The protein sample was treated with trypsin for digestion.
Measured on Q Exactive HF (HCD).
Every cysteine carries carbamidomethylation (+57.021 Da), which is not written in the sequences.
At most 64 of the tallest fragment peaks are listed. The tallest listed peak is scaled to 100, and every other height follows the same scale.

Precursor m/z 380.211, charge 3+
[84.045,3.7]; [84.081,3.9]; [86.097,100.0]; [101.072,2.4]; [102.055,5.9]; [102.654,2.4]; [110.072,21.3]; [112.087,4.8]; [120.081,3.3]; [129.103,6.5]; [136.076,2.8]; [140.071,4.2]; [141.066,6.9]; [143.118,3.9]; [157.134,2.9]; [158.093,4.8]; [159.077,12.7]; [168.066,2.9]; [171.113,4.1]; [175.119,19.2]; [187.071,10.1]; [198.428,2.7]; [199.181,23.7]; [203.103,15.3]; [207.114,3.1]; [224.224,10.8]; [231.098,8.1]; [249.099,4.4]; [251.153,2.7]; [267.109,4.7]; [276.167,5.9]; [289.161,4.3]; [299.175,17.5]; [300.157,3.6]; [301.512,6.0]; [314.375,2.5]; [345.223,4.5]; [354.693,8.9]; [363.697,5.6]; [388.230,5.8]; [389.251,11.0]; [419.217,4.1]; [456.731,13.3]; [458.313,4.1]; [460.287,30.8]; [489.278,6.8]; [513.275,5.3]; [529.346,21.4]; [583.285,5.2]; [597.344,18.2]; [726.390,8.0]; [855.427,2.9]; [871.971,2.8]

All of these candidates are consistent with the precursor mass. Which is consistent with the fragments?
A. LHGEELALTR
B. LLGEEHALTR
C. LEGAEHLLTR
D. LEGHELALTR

Option B. Matched b and y ions by option: 6 for A, 11 for B, 5 for C and 6 for D.

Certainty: good
Fragment matches:
mz,ion
175.119,y1
276.167,y2
389.251,y3
460.287,y4
597.344,y5
299.175,y5²⁺
726.390,y6
363.697,y6²⁺
855.427,y7
456.731,y8²⁺
513.275,y9²⁺
158.093,y1-NH3
354.693,y6-H2O²⁺
419.217,y7-H2O²⁺
199.181,a2
143.118,internal LG-CO
159.077,internal GE-CO
171.113,internal LG
187.071,internal GE
249.099,internal EH-H2O
267.109,internal EH
300.157,internal LGE
84.045,immonium E-H2O
86.097,immonium L/I
102.055,immonium E
110.072,immonium H
112.087,immonium R-NH3